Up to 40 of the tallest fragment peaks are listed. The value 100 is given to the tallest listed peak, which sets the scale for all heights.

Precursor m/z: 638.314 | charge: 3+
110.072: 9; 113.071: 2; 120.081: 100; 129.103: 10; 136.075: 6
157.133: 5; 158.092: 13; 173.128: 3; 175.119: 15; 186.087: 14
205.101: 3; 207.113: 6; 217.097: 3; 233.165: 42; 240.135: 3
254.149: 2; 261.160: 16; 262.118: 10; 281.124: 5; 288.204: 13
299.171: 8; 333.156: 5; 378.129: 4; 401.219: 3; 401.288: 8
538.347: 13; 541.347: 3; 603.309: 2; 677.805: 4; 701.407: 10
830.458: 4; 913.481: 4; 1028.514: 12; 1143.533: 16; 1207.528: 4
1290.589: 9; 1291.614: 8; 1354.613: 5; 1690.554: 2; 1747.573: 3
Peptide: LFNALFDDM(ox)EYHILR
Confidence: 99%
Not ruled out: none
Backbone bonds with an ion: 9 of 14 | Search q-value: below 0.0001 | Source protein: Polyribonucleotide nucleotidyltransferase (pnp, A0A0B7H0R7) | Location: 291-305
Peak identities:
110.072: 9 = immonium H; 113.071: 2 = ?; 120.081: 100 = immonium F; 129.103: 10 = ?; 136.075: 6 = immonium Y
157.133: 5 = ?; 158.092: 13 = y1-17; 173.128: 3 = ?; 175.119: 15 = y1; 186.087: 14 = internal NA
205.101: 3 = ?; 207.113: 6 = ?; 217.097: 3 = ?; 233.165: 42 = a2; 240.135: 3 = ?
254.149: 2 = ?; 261.160: 16 = b2; 262.118: 10 = internal FN; 281.124: 5 = ?; 288.204: 13 = y2
299.171: 8 = internal NAL; 333.156: 5 = internal FNA; 378.129: 4 = internal FDD; 401.219: 3 = ?; 401.288: 8 = y3
538.347: 13 = y4; 541.347: 3 = ?; 603.309: 2 = ?; 677.805: 4 = y10^2; 701.407: 10 = y5
830.458: 4 = y6; 913.481: 4 = ?; 1028.514: 12 = y8-64; 1143.533: 16 = ?; 1207.528: 4 = y9
1290.589: 9 = ?; 1291.614: 8 = ?; 1354.613: 5 = y10; 1690.554: 2 = ?; 1747.573: 3 = ?

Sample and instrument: Recorded for this sample: material: cell pellet. Protease for the digest: trypsin. The mass spectrometer was Q Exactive.